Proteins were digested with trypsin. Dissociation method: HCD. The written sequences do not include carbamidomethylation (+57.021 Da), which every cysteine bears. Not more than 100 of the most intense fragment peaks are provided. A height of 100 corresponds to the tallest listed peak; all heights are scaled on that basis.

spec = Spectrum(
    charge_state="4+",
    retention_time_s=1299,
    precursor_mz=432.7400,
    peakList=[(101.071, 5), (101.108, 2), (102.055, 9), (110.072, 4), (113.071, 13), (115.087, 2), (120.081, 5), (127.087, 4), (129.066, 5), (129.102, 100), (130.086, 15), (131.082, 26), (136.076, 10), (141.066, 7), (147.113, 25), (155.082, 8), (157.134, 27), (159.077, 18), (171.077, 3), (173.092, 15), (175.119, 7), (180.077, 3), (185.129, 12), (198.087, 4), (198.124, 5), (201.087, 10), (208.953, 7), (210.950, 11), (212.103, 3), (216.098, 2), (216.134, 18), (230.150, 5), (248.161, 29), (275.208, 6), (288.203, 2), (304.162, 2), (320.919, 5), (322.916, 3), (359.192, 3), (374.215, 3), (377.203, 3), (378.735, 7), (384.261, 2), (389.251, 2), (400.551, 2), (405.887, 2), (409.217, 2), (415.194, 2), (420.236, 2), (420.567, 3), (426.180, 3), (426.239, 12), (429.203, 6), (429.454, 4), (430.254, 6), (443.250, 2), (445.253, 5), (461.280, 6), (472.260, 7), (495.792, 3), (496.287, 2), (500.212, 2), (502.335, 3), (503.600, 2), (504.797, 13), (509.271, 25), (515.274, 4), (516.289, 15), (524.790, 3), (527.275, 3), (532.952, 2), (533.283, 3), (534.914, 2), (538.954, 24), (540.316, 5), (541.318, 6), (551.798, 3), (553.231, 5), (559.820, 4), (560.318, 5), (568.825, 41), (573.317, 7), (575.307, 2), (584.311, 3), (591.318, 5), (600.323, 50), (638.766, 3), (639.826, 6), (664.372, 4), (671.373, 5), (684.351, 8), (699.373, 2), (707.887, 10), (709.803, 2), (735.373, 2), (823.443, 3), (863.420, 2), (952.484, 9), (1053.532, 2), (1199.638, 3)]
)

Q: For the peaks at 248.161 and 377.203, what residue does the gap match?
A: Between the peaks lies a gap of 129.042, matching glutamate (E), for which the residue mass is 129.043.

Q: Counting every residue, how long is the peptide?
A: The peptide has 15 residues.

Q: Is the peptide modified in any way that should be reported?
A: Modifications to report: none.

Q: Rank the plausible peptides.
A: LAESKPNENRLVETK (99%)

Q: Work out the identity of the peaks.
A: imm(K) = 101.108, imm(E) = 102.055, y1-H2O = 129.102, y1-NH3 = 130.086, y1 = 147.113, a2 = 157.134, b2 = 185.129, y2-H2O = 230.150, y2 = 248.161, y3-H2O = 359.192, y3 = 377.203, y10^3+ = 400.551, y7^2+ = 430.254, y11^3+ = 443.250, y12^3+ = 472.260, y13^3+ = 515.274, y14^3+ = 538.954, y9^2+ = 551.798, y10-H2O^2+ = 591.318, y10^2+ = 600.323, y11^2+ = 664.372, y12-NH3^2+ = 699.373, y12^2+ = 707.887, y10 = 1199.638

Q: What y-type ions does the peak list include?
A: y1, y2, y3, y7, y9, y10, y11, y12, y13 and y14.